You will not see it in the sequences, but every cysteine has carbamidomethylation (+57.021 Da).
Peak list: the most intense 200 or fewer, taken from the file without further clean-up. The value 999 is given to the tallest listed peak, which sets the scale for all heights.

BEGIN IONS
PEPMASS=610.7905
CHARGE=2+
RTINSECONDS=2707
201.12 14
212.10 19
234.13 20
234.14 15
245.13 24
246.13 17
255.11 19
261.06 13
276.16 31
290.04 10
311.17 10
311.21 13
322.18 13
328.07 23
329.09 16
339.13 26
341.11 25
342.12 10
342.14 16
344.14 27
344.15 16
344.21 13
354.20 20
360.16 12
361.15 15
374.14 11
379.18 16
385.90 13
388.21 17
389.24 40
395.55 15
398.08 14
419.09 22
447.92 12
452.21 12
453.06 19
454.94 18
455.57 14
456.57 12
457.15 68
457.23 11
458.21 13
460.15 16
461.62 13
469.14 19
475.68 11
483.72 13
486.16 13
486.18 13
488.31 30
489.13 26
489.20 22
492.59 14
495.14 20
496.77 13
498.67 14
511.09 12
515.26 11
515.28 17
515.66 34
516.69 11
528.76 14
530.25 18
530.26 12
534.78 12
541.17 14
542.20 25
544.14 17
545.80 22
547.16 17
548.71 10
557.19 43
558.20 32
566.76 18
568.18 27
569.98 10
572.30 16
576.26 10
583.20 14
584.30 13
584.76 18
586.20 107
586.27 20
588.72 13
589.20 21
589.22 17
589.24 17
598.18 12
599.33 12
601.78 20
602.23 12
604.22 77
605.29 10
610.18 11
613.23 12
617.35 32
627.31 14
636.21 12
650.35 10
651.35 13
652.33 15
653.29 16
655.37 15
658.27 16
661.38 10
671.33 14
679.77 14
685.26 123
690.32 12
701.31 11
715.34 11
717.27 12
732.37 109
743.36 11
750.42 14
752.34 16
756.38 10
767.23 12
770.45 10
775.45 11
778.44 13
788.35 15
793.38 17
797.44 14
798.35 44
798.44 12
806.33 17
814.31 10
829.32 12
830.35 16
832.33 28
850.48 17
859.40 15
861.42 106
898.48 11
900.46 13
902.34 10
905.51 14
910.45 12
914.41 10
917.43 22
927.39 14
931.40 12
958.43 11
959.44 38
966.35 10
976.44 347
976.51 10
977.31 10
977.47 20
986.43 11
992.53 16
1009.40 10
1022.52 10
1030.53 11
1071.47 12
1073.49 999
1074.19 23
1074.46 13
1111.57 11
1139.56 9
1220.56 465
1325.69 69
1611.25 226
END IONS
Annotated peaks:
m/z 276.16: y2 +EK
m/z 389.24: y3 +L
m/z 488.31: y4 +V
m/z 617.35: y5 +E
m/z 732.37: y6 +D
m/z 861.42: y7 +E
m/z 976.44: y8 +D
m/z 1073.49: y9 +P
m/z 245.13: b2 +FP
m/z 360.16: b3 +D
m/z 604.22: b5 +ED
m/z 832.33: b7 +EV
m/z 1074.46: b9 +LE
m/z 599.33: y5-18
m/z 715.34: y6-17
m/z 958.43: y8-18
m/z 601.78: precursor-18^2+
m/z 1220.56: precursor
m/z 344.14: DEV internal
m/z 457.15: PDED internal
m/z 457.23: DEVL internal
m/z 586.20: PDEDE internal
m/z 685.26: PDEDEV internal
Call: FPDEDEVLEK [99%]
Mods: none | Molecular formula: C54H81N11O21 | Mass error: +4.6 ppm | Share of listed intensity explained: 53% | Bonds covered: 9 of 9 | Source protein: Eukaryotic translation initiation factor 2 subunit 2 (EIF2S2, Q5E9D0) | Protein's organism: Bos taurus | Neutral mass: 1219.566 Da | Stretches of unproven order: none

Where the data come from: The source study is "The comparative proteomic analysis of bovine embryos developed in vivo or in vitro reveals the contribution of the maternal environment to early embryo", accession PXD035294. Species: Bos taurus. The sample: material: pool of 4 embryos; time: blastocyst. The sample was digested using trypsin. The instrument was timsTOF.